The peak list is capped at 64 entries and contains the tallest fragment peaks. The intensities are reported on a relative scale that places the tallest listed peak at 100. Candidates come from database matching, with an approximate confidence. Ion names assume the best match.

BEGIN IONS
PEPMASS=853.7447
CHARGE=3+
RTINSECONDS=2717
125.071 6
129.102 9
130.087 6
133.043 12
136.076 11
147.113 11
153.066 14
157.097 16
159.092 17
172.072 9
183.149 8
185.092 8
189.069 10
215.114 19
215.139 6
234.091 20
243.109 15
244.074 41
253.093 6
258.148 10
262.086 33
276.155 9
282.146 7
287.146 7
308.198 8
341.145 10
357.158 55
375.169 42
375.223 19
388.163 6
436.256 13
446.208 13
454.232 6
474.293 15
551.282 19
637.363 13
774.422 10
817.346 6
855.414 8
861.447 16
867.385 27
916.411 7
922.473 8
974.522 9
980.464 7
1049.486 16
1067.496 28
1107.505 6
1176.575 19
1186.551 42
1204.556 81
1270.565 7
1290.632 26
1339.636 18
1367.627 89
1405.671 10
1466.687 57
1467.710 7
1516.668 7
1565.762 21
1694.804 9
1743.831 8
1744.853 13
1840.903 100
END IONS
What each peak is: 147.113: y1 | 276.155: y2 | 375.223: y3 | 474.293: y4 | 637.363: y5 | 774.422: y6 | 861.447: y7 | 974.522: y8 | 1176.575: y10 | 1290.632: y12 | 1405.671: y13 | 1743.831: y16 | 1840.903: y17 | 262.086: b2 | 375.169: b3 | 446.208: b4 | 129.102: y1-H2O | 130.087: y1-NH3 | 258.148: y2-H2O | 244.074: b2-H2O | 357.158: b3-H2O | 133.043: a1 | 234.091: a2 | 157.097: int(SP-CO) | 185.092: int(SP) | 215.139: int(TL) | 282.146: int(SPP) | 308.198: int(PPL) | 388.163: int(SHY) | 436.256: int(PPLQ) | 454.232: int(PLQD) | 551.282: int(PPLQD) | 136.076: Y immonium | 159.092: W immonium
Likeliest peptide: C(+57.02)TLAWSPPLQDGGSDISHYVVEK (confidence 0.99)
Modifications: carbamidomethylation on C1 | Calculated mass: 2558.2111 Da | Source protein: Titin (Ttn, A2ASS6) | Protein positions: 25525-25547

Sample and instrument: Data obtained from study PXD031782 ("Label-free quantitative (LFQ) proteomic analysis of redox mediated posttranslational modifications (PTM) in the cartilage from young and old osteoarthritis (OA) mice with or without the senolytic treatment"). Taxonomy: Mus musculus. The study asks whether intra-articular senolytic treatment (UBX0101, a p53/MDM2 interaction inhibitor) changes oxidative post-translational modifications (advanced glycation and lipoxidation end products) and protein abundance in knee joint cartilage of young and aged mice with surgically induced osteoarthritis. Young (10 week) and aged (19 month) male mice received anterior cruciate ligament transection and then vehicle or UBX0101 injections, and cartilage proteins were analysed by label-free proteomics. Sample details: strain: C57BL/6; material: knee joint cartilage; health: osteoarthritis (anterior cruciate ligament transection). Enzyme: trypsin. Note that the instrument was Q Exactive HF.